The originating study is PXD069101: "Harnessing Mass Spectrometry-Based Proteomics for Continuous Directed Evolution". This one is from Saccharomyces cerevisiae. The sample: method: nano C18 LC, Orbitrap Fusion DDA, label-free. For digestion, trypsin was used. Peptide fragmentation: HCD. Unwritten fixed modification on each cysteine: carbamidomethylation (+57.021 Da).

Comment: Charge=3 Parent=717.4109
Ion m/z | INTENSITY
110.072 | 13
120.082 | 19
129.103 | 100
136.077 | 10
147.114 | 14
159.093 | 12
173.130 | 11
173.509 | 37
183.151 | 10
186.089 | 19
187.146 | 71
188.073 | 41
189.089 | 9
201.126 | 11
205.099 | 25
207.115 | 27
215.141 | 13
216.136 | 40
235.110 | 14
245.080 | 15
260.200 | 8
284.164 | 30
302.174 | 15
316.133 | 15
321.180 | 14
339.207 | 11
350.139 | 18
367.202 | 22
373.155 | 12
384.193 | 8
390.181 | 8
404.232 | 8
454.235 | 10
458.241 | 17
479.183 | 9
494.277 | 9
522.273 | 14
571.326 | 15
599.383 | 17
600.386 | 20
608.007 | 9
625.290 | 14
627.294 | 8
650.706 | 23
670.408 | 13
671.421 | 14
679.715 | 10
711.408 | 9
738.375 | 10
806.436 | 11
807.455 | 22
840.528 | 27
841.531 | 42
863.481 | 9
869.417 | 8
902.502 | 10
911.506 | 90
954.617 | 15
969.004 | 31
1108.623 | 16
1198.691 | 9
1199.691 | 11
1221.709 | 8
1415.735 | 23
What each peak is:
110.07 → immonium H
120.08 → immonium F
129.10 → y1-H2O
147.11 → y1
173.13 → a2
201.13 → b2
216.14 → y2-H2O
284.16 → internal LST-H2O
302.17 → internal LST
321.18 → y3
339.21 → internal PLQ
404.23 → y7²⁺
454.24 → internal PLQD
458.24 → y4
571.33 → y5
608.01 → y16³⁺
650.71 → y17³⁺
679.72 → y18³⁺
711.41 → precursor-H2O³⁺
806.44 → y14²⁺
807.46 → y7
902.50 → y16-H2O²⁺
911.51 → y16²⁺
1108.62 → y10
1221.71 → y11
Top hit: LSKPLQDFLSTLHVIHSSK
P(correct): 0.99
Chemical formula: C98H160N26O28; Precursor mass error: +9.9 ppm; Cleavages seen: 11 of 18; From protein: Alpha-ketoglutarate-dependent sulfonate dioxygenase (JLP1, Q12358); Residues the ladder does not order: P4-L5, Q6-F8, S10-L12, H13-V14